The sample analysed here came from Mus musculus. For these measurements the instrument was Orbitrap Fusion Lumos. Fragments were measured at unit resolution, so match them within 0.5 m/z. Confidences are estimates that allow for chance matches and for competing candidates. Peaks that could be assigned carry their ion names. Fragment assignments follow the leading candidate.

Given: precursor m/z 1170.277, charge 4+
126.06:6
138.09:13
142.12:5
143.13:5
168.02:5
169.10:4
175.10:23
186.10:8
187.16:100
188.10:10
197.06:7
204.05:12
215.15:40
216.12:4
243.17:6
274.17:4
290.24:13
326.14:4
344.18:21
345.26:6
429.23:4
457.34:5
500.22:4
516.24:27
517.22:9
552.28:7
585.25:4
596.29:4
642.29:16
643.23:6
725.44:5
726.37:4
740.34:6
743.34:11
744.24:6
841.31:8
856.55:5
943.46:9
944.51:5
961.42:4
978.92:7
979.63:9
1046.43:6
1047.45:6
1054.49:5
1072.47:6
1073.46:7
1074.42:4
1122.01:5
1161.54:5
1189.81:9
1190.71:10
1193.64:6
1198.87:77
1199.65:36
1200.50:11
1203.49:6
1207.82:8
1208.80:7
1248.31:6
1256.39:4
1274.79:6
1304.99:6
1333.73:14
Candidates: no peptide assigned
Observed mass: 4677.079 Da